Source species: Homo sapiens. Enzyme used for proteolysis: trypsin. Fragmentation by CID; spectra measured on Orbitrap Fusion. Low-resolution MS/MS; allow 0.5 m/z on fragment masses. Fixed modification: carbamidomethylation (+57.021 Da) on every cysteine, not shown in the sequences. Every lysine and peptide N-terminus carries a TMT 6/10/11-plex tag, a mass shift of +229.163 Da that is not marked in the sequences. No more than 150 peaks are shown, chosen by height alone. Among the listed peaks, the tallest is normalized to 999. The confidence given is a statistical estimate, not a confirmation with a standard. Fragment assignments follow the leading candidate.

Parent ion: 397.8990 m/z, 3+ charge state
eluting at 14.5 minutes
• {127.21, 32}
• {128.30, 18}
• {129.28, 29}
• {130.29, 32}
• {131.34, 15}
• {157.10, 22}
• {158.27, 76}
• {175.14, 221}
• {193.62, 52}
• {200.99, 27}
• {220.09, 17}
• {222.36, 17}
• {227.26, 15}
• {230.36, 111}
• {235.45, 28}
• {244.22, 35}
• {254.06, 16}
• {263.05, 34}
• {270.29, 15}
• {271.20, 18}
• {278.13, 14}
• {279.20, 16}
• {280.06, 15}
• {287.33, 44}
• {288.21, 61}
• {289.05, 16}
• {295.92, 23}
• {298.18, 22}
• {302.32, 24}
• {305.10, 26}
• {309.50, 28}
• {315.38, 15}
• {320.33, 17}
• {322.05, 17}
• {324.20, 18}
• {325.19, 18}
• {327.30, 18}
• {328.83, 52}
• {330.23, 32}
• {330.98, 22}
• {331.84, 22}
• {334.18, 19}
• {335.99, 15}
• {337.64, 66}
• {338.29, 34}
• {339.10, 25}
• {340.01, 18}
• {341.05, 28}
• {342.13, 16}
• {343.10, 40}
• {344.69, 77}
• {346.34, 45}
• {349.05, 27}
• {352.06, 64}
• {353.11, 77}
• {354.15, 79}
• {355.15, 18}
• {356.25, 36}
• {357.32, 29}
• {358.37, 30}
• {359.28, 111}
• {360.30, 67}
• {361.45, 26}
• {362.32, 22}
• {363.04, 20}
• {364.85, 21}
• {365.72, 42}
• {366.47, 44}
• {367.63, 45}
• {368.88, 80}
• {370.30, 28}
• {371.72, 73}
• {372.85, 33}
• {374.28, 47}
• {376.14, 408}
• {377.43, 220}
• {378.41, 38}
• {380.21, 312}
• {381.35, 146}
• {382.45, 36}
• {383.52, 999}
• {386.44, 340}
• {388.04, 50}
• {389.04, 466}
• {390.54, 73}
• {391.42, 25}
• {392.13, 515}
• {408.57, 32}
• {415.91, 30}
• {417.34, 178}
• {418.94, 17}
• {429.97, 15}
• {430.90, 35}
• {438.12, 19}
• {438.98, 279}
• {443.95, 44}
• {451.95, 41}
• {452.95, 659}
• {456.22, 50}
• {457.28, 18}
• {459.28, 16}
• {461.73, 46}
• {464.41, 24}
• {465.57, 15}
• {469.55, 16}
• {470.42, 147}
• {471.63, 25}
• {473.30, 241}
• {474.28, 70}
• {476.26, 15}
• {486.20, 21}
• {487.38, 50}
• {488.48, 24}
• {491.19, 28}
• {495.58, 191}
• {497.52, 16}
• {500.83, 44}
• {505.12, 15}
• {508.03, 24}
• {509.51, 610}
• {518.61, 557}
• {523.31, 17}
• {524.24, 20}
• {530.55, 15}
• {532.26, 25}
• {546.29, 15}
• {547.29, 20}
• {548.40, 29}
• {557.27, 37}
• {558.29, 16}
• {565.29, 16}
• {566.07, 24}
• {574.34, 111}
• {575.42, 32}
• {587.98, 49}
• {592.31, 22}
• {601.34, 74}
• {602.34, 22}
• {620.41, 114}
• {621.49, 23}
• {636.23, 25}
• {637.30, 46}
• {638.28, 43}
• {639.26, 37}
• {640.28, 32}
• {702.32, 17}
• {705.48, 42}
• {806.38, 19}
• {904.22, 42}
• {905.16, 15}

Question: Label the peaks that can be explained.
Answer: y1 +R (175.14); y2 +L (288.21); y3 +A (359.28); y4 +N (473.30); y5 +T (574.34); y6 +M (705.48); b1 +R (386.44); b2 +T (487.38); b5²⁺ +MTN (417.34); b6²⁺ +A (452.95); b7²⁺ +L (509.51); precursor-H2O³⁺ (392.13); y4+i (474.28); y5+i (575.42)

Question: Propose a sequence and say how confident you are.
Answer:
1) RTMTNALR: very strong

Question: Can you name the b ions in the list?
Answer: b1, b2, b5, b6 and b7.

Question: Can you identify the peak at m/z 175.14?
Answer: mz=175.14; ion=y1; description=the last residue (R), charge 1+